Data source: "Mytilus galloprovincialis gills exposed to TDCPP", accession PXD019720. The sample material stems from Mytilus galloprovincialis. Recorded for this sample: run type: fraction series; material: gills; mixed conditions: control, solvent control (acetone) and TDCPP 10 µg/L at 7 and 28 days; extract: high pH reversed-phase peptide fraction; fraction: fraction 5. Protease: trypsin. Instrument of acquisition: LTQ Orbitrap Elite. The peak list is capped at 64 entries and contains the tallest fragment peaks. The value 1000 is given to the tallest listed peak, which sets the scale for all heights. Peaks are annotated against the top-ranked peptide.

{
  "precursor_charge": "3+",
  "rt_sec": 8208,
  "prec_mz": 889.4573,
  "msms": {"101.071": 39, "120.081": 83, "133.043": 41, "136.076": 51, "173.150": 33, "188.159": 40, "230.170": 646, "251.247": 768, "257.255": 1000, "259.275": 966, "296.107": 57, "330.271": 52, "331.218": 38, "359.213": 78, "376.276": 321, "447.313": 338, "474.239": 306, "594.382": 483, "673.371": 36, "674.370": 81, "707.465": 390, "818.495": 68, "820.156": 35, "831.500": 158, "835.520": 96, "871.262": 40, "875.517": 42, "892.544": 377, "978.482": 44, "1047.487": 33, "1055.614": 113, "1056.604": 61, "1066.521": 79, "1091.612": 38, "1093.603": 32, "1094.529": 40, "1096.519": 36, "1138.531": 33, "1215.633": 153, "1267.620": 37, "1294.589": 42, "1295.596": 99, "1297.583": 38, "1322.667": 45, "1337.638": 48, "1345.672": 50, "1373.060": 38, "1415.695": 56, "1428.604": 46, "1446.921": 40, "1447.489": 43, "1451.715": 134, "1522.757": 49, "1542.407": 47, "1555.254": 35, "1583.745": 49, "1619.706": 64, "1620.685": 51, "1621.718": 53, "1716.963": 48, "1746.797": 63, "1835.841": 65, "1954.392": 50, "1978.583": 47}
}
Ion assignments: 101.07: imm Q, 120.08: imm F, 133.04: imm C(cam), 136.08: imm Y, 230.17: cleaved tag, 331.22: a1, 359.21: b1, 376.28: y1, 447.31: y2, 474.24: b2, 594.38: y3, 707.47: y4, 818.50: y5-NH3, 831.50: b3, 835.52: y5, 875.52: y6-NH3, 892.54: y6, 1055.61: y7, 1091.61: b5, 1215.63: y8, 1322.67: b7, 1415.70: y10, 1451.72: b8, 1835.84: y13
ID: [+229.1629]-EDK[+229.1629]PYC[+57.0215]AEC[+57.0215]YGQLFAK[+229.1629]
Reliability: 0.99
Elemental formula: C111[13C]12H187N24[15N]3O34S2 | Theoretical neutral mass: 2665.3489 Da | Error: +0.4 ppm | Bond coverage: 14 of 15 | Protein: Uncharacterized protein (MGAL_10B031643, A0A8B6FV73) | Position in protein: 513-528